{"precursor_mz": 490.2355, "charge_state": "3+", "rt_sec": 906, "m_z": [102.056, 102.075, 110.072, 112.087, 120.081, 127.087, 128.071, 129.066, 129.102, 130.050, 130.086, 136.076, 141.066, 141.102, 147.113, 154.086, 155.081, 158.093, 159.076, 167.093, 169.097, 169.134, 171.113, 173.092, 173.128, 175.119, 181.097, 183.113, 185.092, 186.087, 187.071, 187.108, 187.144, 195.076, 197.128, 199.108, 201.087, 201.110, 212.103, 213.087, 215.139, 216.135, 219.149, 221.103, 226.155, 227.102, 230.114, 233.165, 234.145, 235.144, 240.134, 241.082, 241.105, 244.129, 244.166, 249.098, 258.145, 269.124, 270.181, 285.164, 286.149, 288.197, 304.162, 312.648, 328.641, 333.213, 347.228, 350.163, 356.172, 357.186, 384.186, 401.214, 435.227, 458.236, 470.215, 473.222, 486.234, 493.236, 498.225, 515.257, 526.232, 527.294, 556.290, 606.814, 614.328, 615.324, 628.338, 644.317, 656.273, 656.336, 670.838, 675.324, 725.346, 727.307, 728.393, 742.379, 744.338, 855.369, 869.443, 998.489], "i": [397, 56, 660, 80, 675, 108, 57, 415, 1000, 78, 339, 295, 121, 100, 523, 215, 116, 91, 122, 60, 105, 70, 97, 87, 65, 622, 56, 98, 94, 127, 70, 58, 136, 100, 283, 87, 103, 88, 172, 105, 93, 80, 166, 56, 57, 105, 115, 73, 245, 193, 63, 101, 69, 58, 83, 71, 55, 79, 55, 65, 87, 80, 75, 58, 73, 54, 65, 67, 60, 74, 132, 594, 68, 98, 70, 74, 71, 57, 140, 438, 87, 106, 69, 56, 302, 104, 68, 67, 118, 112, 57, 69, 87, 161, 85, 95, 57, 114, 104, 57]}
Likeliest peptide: AFHNE[Carbamidomethyl]AQVNPER
P(correct): 80%
Alternatives: [Carbamidomethyl]-AFHNEAQVNPER, probability 5%
Positional isomers that this scan does not fully resolve.
Source protein: T-complex protein 1 subunit alpha (TCP1, P17987); Position in protein: 469-480; Precursor neutral mass: 1467.685 Da
Fragment matches for the first candidate:
120.08  F immonium
110.07  H immonium
175.12  y1
401.21  y3
515.26  y4
102.06  E immonium
614.33  y5
727.31  b6
498.23  y4-NH3
384.19  y3-NH3
656.27  b5
855.37  b7
227.10  b4-NH3^2+
742.38  y6
158.09  y1-NH3
201.11  y3^2+
526.23  b9-NH3^2+
286.15  y2-H2O
725.35  y6-NH3
112.09  R-NH3 immonium
304.16  y2
328.64  b5^2+
470.22  b4
356.17  b3

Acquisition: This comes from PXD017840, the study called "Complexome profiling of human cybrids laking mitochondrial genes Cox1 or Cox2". In terms of species, the sample is from Homo sapiens. Proteins were cut into peptides with trypsin. The instrument was Q Exactive, and the fragmentation method was HCD.